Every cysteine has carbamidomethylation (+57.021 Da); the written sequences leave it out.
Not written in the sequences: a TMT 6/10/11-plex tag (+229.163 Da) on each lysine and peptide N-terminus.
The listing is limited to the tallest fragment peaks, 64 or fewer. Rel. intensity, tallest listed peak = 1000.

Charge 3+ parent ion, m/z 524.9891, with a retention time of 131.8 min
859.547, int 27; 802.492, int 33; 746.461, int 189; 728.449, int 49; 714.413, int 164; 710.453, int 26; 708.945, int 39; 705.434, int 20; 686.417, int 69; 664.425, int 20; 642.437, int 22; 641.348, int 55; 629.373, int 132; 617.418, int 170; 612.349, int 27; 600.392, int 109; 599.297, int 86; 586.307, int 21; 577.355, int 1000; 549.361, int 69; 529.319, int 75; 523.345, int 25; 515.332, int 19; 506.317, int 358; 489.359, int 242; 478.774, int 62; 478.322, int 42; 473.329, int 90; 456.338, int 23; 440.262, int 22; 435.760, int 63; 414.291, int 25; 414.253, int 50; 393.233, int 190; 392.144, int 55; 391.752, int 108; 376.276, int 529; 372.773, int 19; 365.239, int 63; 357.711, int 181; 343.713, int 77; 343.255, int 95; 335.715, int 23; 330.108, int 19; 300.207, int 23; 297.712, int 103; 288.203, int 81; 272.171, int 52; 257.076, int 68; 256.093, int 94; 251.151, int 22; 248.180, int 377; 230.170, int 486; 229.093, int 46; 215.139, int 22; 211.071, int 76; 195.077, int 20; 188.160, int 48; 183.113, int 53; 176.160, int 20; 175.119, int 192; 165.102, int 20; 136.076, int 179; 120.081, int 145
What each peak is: 376.276 y(1)+ +K, 489.359 y(2)+ +L, 617.418 y(3)+ +Q, 746.461 y(4)+ +E, 859.547 y(5)+ +L, 393.233 b(1)+ +Y, 506.317 b(2)+ +L, 577.355 b(3)+ +A, 714.413 b(4)+ +H, 357.711 b(4)++, 414.253 b(5)++ +L, 478.774 b(6)++ +E, 600.392 y(3)-NH3+, 728.449 y(4)-H2O+, 365.239 a(1)+, 478.322 a(2)+, 549.361 a(3)+, 686.417 a(4)+, 251.151 int. HL, 136.076 immonium Y, 230.170 intact tag
Proposed peptide: YLAHLEQLK
How sure: 0.99
Theoretical neutral mass: 1571.9441 Da | Precursor error: +0.9 ppm | Intensity explained: 62% | Source protein: Guanylate-binding protein 2 (GBP2, P32456) | Residues: 244-252 | Species: Homo sapiens | Observed mass: 1571.945 Da

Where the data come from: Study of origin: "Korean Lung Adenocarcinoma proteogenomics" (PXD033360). The sample was obtained from Homo sapiens. Conditions of this sample: material: lung tissue; clinical group: never-smoker lung adenocarcinoma without EGFR or ALK alteration; extract: tryptic peptides, high-pH reversed-phase fraction, global proteome; fraction: 5. The digest was prepared with trypsin. Measured on Q Exactive (HCD).